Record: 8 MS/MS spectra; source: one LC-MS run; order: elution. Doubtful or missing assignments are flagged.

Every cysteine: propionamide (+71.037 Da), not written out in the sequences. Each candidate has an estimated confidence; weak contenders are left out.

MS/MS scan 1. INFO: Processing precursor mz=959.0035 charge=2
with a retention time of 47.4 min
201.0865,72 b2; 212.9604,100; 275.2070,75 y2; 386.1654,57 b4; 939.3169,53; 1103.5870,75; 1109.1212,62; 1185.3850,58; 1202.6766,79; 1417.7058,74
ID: AEANLSQVADHLDYIKK selected as M+2, 60% / other, 40%

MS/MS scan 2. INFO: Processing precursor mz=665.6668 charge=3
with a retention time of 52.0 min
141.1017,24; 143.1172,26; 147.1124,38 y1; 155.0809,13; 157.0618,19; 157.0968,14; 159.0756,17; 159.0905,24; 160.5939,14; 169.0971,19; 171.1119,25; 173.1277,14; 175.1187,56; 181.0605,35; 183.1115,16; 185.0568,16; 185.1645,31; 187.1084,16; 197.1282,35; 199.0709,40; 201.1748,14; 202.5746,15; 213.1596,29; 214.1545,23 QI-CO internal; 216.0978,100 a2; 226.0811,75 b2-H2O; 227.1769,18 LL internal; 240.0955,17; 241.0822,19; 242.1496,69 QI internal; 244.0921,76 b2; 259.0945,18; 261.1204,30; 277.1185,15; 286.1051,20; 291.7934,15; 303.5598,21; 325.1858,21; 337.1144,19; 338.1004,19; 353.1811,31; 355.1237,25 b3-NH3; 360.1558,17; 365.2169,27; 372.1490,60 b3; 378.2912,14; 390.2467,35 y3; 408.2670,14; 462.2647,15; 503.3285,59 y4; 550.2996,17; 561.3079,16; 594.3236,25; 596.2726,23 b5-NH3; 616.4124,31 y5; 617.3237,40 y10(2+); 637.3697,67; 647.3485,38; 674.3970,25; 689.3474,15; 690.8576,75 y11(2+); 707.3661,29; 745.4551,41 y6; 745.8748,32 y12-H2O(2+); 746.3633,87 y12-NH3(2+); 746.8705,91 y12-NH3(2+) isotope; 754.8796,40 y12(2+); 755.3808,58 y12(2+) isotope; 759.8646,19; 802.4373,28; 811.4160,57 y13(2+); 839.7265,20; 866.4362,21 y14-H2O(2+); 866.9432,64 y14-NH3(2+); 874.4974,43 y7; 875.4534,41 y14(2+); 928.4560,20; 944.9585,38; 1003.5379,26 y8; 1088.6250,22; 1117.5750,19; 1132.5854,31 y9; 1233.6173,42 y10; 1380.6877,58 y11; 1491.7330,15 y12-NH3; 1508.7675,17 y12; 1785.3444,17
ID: NEQIQFTEEEELLSRK selected as M+2, 99%
Chemical formula: C85H137N23O32
Theoretical neutral mass: 1991.9800 Da
Share of listed intensity explained: 55%
Bond coverage: 13 of 15
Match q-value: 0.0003
Protein match: Carboxylic ester hydrolase (CES2, A0AAA9SR03)

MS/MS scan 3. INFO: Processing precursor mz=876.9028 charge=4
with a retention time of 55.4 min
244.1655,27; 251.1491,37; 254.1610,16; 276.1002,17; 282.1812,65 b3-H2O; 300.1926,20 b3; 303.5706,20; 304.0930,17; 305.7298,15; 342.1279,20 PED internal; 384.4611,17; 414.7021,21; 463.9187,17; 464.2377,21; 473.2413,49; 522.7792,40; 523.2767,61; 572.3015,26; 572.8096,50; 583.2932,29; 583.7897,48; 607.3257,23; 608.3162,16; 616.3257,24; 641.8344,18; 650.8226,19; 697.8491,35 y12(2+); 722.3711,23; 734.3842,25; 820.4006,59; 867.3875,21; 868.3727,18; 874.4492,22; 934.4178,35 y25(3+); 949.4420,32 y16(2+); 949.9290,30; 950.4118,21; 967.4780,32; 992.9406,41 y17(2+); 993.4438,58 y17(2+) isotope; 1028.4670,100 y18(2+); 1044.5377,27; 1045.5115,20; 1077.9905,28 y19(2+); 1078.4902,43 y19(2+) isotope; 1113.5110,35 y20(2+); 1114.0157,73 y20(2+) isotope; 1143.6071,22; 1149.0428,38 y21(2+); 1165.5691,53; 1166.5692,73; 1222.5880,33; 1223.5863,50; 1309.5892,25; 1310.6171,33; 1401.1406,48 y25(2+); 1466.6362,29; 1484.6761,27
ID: VTVVCEPEDYAAVASEMQDSDSKDTSLETRR selected as M+2, 90%
Chemical formula: C143H232N40O58S2
Theoretical neutral mass: 3501.5876 Da
Share of listed intensity explained: 35%
Bond coverage: 9 of 30
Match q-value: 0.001
Protein match: Bifunctional purine biosynthesis protein ATIC (ATIC, Q0VCK0)

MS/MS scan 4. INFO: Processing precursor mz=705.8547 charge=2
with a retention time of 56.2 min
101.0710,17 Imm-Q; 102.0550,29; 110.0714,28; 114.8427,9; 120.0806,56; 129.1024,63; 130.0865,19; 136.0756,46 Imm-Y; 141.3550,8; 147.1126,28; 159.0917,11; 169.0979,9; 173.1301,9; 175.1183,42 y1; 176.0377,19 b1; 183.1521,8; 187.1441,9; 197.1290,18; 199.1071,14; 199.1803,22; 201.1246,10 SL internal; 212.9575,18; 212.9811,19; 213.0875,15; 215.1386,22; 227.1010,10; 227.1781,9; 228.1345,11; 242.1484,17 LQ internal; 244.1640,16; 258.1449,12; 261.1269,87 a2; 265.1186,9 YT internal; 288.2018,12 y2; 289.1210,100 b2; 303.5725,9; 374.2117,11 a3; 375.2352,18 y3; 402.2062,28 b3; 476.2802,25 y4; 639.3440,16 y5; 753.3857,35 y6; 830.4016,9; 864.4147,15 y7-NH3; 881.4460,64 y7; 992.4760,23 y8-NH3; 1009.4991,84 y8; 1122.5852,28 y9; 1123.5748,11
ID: (+27.99)-M(+15.99)ILQQNYTSLR, 90%
Chemical formula: C60H99N17O20S
Theoretical neutral mass: 1409.6973 Da
Share of listed intensity explained: 58%
Bond coverage: 10 of 10
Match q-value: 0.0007
Protein match: Acyl-coenzyme A synthetase ACSM1, mitochondrial (ACSM1, Q9BEA2)

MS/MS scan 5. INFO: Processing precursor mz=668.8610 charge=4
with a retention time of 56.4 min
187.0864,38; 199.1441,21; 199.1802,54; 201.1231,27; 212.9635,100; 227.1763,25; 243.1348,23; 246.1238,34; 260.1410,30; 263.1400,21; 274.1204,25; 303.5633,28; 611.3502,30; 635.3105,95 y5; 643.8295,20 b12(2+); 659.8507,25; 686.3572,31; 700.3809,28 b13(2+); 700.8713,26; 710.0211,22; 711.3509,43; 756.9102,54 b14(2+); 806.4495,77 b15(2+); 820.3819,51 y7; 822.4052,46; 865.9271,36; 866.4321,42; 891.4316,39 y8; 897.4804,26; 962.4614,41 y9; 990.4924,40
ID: TANLKEEISKGDILVVAAGQP(+15.99)EM(+15.99)VK, 40% / other, 60%

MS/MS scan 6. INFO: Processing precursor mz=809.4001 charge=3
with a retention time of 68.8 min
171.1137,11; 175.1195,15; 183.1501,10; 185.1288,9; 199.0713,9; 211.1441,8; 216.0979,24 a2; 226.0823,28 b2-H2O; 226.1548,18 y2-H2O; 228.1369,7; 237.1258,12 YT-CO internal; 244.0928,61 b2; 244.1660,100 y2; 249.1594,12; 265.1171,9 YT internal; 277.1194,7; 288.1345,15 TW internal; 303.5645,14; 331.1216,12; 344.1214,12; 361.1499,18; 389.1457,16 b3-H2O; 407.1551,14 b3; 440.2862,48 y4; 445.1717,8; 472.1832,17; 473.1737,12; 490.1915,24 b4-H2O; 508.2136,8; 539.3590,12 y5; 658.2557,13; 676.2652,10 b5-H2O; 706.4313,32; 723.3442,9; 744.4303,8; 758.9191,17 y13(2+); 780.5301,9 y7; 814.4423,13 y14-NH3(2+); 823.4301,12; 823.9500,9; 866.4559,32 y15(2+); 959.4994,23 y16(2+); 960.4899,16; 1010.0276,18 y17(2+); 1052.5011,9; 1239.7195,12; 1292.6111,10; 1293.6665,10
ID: ENYTWSQDYTDLELKVPVPK selected as M+1, 90%
Chemical formula: C111H165N25O36
Theoretical neutral mass: 2424.1849 Da
Share of listed intensity explained: 61%
Bond coverage: 9 of 19
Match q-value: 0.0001

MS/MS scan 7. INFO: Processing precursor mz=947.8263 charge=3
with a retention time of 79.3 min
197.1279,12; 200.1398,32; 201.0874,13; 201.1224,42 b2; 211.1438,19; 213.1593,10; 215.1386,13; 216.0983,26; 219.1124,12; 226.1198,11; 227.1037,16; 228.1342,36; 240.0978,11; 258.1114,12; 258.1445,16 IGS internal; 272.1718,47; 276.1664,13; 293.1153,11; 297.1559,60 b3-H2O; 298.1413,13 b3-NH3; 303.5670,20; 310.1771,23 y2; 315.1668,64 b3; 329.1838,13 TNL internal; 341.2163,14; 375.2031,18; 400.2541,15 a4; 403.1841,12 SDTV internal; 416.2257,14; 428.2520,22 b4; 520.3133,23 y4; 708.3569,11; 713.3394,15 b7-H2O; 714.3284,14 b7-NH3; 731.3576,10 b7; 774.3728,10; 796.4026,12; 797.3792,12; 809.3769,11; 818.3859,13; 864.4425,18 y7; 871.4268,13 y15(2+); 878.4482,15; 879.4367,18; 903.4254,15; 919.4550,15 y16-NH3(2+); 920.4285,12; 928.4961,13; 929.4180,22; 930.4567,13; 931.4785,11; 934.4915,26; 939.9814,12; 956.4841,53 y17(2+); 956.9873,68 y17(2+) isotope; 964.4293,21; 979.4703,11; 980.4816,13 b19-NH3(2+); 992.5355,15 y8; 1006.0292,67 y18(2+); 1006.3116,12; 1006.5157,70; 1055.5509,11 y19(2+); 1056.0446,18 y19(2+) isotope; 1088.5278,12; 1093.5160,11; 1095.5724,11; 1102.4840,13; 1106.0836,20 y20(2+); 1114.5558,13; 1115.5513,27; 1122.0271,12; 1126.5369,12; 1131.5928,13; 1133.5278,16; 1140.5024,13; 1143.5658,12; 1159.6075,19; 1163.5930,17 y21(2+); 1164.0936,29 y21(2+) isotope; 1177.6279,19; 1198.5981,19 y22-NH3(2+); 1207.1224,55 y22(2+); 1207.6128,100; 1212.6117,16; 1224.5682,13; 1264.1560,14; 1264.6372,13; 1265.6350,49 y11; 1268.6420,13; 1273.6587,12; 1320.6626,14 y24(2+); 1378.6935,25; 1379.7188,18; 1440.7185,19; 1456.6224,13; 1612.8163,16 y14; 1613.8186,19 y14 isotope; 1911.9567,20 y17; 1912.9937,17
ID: VTNLSDTVVGLESFIGSEKETNPLYK selected as M+1, 99%
Chemical formula: C126H202N30O44
Theoretical neutral mass: 2839.4491 Da
Share of listed intensity explained: 43%
Bond coverage: 15 of 25
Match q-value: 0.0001
Protein match: Elongator complex protein 4 (ELP4, Q2TBH6)

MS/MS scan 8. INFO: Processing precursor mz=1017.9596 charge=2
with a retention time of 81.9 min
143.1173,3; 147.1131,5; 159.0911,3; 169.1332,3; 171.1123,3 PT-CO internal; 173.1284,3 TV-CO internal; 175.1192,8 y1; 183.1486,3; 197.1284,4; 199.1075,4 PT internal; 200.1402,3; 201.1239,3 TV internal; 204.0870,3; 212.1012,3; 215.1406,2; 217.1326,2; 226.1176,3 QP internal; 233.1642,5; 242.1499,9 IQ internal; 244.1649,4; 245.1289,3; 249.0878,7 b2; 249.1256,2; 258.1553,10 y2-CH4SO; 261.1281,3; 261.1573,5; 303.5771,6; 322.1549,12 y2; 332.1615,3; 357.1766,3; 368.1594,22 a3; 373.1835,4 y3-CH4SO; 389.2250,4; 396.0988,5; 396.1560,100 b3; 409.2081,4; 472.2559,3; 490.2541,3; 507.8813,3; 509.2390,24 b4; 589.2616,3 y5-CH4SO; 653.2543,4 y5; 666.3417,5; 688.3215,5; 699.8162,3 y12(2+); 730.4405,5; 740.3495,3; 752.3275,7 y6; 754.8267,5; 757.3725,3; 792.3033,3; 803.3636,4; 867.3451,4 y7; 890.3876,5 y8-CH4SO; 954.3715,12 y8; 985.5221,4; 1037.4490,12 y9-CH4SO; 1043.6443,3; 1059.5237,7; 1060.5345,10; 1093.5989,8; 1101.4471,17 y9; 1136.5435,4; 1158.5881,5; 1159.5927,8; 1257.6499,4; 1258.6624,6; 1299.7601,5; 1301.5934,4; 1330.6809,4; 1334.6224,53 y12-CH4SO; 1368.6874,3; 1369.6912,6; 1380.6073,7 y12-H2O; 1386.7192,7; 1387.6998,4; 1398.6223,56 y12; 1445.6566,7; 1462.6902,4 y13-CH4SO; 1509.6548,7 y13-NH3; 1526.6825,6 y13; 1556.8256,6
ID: (+27.99)-GYFIQPTVFSDVTDDM(+15.99)R, 90%
Chemical formula: C90H131N21O31S
Theoretical neutral mass: 2033.9041 Da
Share of listed intensity explained: 64%
Bond coverage: 11 of 16
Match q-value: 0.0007
Protein match: Aldehyde dehydrogenase 1A1 (ALDH1A1, P48644)

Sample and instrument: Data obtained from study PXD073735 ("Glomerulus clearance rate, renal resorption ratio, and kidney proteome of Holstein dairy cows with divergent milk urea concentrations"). Species sampled: Bos taurus. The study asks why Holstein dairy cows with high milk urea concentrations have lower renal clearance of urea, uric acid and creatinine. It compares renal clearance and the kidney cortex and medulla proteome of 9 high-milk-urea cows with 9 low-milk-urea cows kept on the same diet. The sample: strain: German Holstein; material: kidney cortex and medulla; medium: total mixed ration, 15% crude protein. The protein sample was treated with trypsin for digestion. What were the spectra measured on? Q Exactive HF.